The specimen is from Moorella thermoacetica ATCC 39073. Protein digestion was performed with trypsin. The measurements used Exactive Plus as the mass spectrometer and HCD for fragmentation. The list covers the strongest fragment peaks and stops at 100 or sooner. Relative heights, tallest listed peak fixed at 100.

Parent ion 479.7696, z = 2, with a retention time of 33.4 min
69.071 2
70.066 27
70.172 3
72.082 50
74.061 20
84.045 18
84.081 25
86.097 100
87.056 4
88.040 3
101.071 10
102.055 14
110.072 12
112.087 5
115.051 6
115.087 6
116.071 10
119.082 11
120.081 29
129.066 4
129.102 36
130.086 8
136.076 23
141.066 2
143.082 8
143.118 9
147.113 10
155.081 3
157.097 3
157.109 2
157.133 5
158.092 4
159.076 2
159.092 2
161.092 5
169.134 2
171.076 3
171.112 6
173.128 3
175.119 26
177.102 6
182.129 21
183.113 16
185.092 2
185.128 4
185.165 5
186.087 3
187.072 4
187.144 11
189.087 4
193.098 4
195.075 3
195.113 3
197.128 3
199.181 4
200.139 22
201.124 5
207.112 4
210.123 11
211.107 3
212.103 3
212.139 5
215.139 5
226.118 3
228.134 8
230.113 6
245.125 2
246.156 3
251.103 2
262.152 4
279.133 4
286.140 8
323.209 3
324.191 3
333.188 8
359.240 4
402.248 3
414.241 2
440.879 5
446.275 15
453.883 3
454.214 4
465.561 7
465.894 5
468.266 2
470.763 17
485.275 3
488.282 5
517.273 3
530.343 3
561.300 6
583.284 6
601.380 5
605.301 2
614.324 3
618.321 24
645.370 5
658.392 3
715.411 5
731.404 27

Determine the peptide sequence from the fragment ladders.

A neutral mass of 957.525 Da follows from the precursor at m/z 479.7696 with charge 2+.

The y ions, taken from the C-terminus, build up from water plus a proton (19.018):
y1 175.119: +156.101 = R
y2 262.152: +87.033 = S
y3 333.188: +71.036 = A
y4 446.275: +113.087 = L/I
y5 561.300: +115.025 = D
y6 618.321: +57.021 = G
y7 731.404: +113.083 = L/I
The last y ion falls 227.13 short of MH+, which corresponds to a gap (could be A + R, or L/I + N, or Q + V, in either order)

These steps get as far as [gap 227.13]LGDLASR, leaving the gaps open. L is written for L/I.

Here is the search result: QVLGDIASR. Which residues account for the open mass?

QV accounts for the 227.13 gap (calc. 227.127).
The whole peptide comes to 957.524 Da, against 957.525 measured.

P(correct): 99%
Peak annotations:
175.119,y1 +R
262.152,y2 +S
333.188,y3 +A
446.275,y4 +I
561.300,y5 +D
618.321,y6 +G
731.404,y7 +L
228.134,b2 +QV
157.109,y1-H2O
158.092,y1-NH3
245.125,y2-NH3
210.123,b2-H2O
211.107,b2-NH3
323.209,b3-H2O
324.191,b3-NH3
101.071,a1
200.139,a2
470.763,prec-H2O^2
286.140,LGD internal
72.082,immonium V
84.045,immonium Q-NH3
86.097,immonium L/I
88.040,immonium D
112.087,immonium R-NH3